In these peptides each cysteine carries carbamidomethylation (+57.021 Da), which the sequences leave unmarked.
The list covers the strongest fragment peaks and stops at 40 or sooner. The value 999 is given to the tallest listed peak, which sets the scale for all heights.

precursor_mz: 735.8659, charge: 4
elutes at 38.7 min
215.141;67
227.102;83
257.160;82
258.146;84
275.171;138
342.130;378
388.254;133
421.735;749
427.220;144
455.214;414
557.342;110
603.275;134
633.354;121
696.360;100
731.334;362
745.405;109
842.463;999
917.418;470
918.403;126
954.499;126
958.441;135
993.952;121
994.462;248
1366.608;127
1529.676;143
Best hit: TDRTEQWYGTQYKQEAIPEDIIQK (probable, 90%)
PTMs: none | Molecular formula: C130H198N34O44 | Calculated mass: 2939.4301 Da | Precursor error: +1.5 ppm | Bond coverage: 9 of 23 | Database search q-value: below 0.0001 | Species: Mus musculus | Residues whose order the peaks leave open: T1-E5, Y8-Q11, K13-I17, E19-I21, Q23-K24
Ions assigned:
  275.171 y(2)
  388.254 y(3)
  745.405 y(6)
  842.463 y(7)
  421.735 y(7)++
  603.275 b(5)
  731.334 b(6)
  917.418 b(7)
  1366.608 b(11)
  1529.676 b(12)
  257.160 y(2)-H2O
  258.146 y(2)-NH3
  227.102 internal-PE
  342.130 internal-PED
  455.214 internal-IPED
  696.360 internal-PEDIIQ

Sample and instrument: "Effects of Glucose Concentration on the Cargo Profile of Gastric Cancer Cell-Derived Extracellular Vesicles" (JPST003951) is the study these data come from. Species of origin: Mus musculus. Sample details: strain: GAN-KP gastric cancer cells; material: extracellular vesicles from conditioned medium. The peptides result from digestion with trypsin. Data acquired on Q Exactive.